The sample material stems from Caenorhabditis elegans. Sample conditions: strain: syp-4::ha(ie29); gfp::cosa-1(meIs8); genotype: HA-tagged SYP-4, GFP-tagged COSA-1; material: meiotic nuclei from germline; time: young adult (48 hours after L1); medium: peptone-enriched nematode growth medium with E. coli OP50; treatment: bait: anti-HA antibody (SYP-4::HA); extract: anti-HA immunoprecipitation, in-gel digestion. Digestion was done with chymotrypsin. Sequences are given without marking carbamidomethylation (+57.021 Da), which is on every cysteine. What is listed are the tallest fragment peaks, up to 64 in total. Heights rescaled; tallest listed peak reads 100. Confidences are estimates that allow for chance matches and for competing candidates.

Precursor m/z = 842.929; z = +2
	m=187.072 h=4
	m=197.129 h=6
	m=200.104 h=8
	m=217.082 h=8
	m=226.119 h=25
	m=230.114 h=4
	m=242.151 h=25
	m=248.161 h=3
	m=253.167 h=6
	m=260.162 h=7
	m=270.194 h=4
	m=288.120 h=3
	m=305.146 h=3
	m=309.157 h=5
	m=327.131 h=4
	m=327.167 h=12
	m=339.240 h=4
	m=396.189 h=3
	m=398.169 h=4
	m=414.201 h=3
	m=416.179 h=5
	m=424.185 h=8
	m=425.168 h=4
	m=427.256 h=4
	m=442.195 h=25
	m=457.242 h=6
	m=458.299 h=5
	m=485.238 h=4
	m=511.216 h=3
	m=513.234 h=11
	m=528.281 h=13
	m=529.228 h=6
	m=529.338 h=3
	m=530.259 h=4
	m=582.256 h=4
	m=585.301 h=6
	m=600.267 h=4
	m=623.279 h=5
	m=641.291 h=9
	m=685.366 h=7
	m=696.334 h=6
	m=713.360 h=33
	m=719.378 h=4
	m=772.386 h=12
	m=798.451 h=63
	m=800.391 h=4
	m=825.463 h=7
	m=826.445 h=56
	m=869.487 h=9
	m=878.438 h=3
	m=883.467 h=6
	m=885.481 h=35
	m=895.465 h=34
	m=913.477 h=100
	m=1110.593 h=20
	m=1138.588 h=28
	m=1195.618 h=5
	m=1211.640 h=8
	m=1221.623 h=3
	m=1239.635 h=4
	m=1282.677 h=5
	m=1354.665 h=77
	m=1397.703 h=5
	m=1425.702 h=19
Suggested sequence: IREEGQISPQTDAQL (99%)
PTMs: none
Elemental formula: C70H117N21O27
Monoisotopic mass: 1683.8428 Da
Backbone bonds with an ion: 10 of 14
Protein's organism: Caenorhabditis elegans
Observed mass: 1683.843 Da
Specificity: one end was not made by the enzyme
Residues the ladder does not order: I1-R2, P9-Q10, Q14-L15
Labelled peaks: 187.072 = int(EG), 200.104 = int(AQ), 217.082 = int(TD), 226.119 = int(PQ), 230.114 = int(QT), 242.151 = y2-H2O, 253.167 = b2-NH3, 260.162 = y2, 270.194 = b2, 288.120 = int(TDA), 309.157 = int(PQT-H2O), 327.167 = int(PQT), 414.201 = int(SPQT), 416.179 = int(QTDA), 442.195 = int(PQTD), 457.242 = b8^2+, 513.234 = int(PQTDA), 528.281 = b4, 585.301 = b5, 641.291 = int(PQTDAQ), 685.366 = a6, 696.334 = b6-NH3, 713.360 = b6, 772.386 = y7, 798.451 = a7, 826.445 = b7, 885.481 = a8, 895.465 = b8-H2O, 913.477 = b8, 1110.593 = a10, 1138.588 = b10, 1211.640 = a11, 1221.623 = b11-H2O, 1239.635 = b11, 1354.665 = b12, 1397.703 = a13, 1425.702 = b13